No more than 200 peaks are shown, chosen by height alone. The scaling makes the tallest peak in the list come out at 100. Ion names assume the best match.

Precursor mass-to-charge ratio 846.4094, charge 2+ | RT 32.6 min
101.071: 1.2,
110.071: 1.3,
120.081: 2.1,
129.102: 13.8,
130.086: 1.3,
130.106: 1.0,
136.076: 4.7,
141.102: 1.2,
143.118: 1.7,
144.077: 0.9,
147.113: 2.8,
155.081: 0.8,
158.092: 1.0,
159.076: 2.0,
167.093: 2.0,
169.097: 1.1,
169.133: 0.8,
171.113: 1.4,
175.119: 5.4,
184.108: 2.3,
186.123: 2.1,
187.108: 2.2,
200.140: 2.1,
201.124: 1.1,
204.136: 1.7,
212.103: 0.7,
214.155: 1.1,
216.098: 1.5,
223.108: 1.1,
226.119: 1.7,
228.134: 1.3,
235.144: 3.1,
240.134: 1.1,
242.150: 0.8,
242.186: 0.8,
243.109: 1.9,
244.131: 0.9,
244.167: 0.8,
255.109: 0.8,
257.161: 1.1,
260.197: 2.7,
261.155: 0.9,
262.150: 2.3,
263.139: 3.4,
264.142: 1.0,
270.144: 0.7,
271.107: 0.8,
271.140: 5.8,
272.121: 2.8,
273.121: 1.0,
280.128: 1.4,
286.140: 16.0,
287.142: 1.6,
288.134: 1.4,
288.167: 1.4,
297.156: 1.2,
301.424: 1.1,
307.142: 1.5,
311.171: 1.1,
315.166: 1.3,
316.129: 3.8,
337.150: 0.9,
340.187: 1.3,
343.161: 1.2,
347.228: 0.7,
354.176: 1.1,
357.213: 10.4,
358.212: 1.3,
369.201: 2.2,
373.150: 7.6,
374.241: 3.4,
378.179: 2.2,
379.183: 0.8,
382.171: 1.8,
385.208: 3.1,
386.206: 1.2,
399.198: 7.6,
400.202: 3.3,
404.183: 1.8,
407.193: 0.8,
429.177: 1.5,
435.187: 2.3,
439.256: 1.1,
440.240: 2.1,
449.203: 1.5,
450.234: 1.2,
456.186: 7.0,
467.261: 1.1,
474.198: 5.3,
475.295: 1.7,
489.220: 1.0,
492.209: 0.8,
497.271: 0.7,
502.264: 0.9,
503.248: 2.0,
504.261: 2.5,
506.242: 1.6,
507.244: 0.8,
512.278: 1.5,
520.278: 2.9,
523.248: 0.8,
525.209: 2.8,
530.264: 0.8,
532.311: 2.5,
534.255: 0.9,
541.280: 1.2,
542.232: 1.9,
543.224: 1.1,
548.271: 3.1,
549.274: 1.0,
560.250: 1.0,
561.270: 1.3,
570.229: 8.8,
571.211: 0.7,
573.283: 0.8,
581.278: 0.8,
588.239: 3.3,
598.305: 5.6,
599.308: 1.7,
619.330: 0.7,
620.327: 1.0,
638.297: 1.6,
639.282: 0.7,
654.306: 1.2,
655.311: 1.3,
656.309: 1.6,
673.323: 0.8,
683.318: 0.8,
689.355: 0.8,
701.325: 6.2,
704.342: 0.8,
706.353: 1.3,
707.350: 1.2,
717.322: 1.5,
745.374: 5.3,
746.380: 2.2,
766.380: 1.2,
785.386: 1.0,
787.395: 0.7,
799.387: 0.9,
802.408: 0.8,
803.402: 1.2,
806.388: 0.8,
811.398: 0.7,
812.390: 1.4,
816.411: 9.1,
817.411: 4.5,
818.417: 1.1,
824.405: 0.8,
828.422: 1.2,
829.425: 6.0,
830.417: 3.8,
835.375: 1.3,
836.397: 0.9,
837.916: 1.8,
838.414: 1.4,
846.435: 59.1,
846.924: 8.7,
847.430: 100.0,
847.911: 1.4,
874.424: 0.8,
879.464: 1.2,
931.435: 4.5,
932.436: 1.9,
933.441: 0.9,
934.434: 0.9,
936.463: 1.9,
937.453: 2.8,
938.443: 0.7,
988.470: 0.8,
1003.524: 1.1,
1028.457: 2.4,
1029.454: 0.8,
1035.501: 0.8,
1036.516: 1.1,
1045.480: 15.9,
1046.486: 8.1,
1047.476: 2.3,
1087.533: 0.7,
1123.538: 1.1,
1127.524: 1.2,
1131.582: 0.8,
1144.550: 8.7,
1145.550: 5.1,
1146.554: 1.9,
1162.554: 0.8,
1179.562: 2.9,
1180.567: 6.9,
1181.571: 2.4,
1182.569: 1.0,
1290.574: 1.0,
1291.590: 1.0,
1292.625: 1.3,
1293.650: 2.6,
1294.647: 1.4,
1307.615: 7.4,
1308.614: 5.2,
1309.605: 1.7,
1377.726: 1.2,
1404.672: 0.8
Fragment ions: 286.140 b3, 1045.480 y9, 357.213 a4, 816.411 y7, 1144.550 y10, 1046.486 y9+i, 1307.615 y11, 598.305 y5, 175.119 y1, 745.374 y6, 1308.614 y11+i, 1145.550 y10+i, 136.076 imm. Y, 817.411 y7+i, 931.435 y8, 548.271 b5, 385.208 b4, 520.278 a5, 272.121 int GDV, 1028.457 y9-NH3, 435.187 int GDVY, 746.380 y6+i, 369.201 y2, 440.240 y3, 120.081 imm. F, 1146.554 y10+2i, 932.436 y8+i, 599.308 y5+i, 143.118 a2, 287.142 b3+i, 171.113 b2, 110.071 imm. H, 541.280 y4, 654.306 y11²⁺, 1127.524 y10-NH3, 818.417 y7+2i, 549.274 b5+i, 1290.574 y11-NH3, 158.092 y1-NH3, 799.387 y7-NH3, 933.441 y8+2i, 530.264 b5-H2O, 523.248 y9²⁺, 492.209 int YVND, 1029.454 y9-NH3+i, 581.278 y5-NH3
Proposed sequence: LGDVYVNDAFGTAH[+57.0215]R (prob. 90%)
PTMs: carbamidomethylation on H14; Monoisotopic mass: 1690.8063 Da; Mass error: -1.2 ppm; Backbone bonds with an ion: 13 of 14; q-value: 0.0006; Observed mass: 1690.804 Da

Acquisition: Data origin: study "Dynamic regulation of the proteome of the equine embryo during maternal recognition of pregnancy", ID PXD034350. Derived from Equus caballus. Conditions of this sample: material: embryo (conceptus). Enzyme used for proteolysis: trypsin. These are HCD spectra acquired on Q Exactive HF.